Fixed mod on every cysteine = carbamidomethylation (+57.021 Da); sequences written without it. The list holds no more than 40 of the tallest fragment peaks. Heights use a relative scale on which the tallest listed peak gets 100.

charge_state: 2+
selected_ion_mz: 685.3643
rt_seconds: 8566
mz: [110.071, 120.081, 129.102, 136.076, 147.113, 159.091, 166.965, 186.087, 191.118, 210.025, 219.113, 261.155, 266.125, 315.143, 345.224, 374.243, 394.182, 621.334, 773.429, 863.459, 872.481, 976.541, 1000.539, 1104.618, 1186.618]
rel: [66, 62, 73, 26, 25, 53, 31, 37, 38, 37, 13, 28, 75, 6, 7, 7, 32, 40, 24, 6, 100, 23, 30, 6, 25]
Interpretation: AGHQLNLFDLNK, 0.99
Mass error: -0.7 ppm; Explained intensity: 50%; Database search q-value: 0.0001; Order not shown by the fragments: A1-G2, N6-D9
What each peak is: 266.125 [b3], 129.102 [y1-H2O], 110.071 [H immonium], 120.081 [F immonium], 621.334 [y10^2+], 394.182 [b4], 261.155 [y2], 147.113 [y1], 976.541 [y8], 374.243 [y3], 863.459 [y7]

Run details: The sample was prepared from Pseudomonas putida KT2440. Sample conditions: strain: PaW85 (KT2440 isogenic); material: whole cells; genotype: truA deletion; medium: M9 glucose + casamino acids; time: mid-log phase. The digest was prepared with trypsin. Measured on LTQ Orbitrap XL.